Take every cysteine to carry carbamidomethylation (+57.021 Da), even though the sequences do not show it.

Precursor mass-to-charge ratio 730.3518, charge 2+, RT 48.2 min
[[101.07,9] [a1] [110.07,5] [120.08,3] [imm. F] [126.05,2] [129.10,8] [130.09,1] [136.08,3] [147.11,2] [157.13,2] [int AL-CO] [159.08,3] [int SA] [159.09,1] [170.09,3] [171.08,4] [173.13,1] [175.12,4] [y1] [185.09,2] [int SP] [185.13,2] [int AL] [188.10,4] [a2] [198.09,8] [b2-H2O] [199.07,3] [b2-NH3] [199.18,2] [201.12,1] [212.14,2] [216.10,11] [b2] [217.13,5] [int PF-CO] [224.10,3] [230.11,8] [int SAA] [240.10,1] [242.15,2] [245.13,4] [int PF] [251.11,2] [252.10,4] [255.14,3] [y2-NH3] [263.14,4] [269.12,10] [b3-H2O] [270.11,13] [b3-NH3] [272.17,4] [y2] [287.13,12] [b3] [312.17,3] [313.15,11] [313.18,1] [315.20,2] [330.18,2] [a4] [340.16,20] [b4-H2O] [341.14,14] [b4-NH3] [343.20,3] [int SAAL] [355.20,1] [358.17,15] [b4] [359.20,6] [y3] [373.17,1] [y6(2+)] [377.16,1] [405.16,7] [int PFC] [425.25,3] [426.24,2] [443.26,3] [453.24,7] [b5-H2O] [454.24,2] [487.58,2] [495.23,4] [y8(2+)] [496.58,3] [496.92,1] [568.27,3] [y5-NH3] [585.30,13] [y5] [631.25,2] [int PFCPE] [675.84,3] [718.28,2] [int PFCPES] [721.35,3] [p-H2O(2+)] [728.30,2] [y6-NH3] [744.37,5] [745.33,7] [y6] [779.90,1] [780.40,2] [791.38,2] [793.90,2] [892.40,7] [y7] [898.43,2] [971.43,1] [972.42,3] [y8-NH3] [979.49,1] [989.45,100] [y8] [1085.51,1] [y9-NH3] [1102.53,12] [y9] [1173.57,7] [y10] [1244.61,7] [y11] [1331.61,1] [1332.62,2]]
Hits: {"QSAALPFCPESPR": "99%"}
Molecular formula: C63H98N18O20S
Calculated mass: 1458.6925 Da
Precursor mass error: -2.4 ppm
Cleavages seen: 10 of 12
Precursor neutral mass: 1458.689 Da

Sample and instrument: Source organism: Homo sapiens. Fragmented using HCD.